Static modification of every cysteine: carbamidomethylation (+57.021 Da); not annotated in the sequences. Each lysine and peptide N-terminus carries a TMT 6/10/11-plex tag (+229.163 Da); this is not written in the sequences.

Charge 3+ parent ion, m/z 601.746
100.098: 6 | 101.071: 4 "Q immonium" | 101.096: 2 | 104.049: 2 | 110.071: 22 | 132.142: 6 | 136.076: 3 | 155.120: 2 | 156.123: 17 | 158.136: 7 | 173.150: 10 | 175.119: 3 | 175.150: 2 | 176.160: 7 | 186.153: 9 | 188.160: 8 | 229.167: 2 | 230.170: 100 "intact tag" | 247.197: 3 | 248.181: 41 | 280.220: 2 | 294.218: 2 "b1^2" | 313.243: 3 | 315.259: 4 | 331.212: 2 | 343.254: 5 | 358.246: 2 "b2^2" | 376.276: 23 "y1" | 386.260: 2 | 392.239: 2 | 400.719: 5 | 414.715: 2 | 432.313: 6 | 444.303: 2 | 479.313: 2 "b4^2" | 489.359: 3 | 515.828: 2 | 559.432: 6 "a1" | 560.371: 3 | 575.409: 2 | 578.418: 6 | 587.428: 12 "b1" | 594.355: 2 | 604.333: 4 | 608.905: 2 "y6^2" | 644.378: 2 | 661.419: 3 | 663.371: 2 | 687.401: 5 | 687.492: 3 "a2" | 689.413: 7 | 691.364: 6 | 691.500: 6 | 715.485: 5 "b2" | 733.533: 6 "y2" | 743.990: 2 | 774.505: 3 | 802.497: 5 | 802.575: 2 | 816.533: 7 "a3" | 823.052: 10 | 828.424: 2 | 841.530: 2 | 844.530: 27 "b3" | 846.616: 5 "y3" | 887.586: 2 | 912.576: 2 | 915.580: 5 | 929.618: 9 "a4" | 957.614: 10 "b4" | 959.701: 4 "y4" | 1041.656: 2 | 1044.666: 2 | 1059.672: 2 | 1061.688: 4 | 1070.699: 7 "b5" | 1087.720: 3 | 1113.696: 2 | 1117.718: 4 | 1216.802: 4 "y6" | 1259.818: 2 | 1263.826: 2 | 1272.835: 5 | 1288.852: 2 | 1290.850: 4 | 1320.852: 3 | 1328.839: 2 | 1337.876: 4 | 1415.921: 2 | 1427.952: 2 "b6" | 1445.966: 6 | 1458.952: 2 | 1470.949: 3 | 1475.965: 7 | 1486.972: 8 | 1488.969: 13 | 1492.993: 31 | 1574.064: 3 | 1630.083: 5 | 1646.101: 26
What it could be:
1. KQEILKK (confidence 0.70)
2. KQEIIKK (confidence 0.25)
The sequence fits with Ile and with Leu.

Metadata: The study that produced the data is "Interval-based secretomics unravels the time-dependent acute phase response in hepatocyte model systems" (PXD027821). Sample from Homo sapiens. Conditions of this sample: material: secretome (cell culture supernatant). Proteins were subjected to digestion with trypsin. What were the spectra measured on? Q Exactive.